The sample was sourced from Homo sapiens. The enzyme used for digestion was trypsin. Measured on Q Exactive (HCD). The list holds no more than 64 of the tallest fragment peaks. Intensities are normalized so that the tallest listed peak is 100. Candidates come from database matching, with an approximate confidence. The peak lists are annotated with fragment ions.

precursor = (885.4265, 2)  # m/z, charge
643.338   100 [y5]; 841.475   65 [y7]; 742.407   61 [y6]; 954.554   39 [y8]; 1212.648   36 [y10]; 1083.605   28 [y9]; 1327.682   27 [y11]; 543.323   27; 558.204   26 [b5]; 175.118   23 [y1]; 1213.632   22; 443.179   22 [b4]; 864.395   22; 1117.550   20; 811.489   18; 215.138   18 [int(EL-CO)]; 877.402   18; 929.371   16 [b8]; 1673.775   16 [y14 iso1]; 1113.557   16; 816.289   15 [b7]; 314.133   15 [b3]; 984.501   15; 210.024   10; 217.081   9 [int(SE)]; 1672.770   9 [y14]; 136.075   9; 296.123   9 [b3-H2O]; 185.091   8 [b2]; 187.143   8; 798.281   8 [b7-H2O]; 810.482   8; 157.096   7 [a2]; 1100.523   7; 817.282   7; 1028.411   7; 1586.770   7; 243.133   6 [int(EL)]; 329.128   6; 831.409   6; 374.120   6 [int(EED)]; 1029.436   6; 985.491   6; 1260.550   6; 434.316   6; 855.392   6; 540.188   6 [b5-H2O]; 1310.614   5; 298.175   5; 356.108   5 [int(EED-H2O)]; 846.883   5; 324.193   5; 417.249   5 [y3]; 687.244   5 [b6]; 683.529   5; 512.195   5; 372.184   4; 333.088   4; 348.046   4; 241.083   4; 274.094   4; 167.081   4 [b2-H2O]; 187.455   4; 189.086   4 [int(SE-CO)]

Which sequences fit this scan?
PSEEDEELVVPELER, probability 0.99

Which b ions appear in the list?
b2, b3, b4, b5, b6, b7 and b8.

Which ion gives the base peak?
m/z 643.338 is due to y5, that is, the last 5 residues (PELER), charge 1+.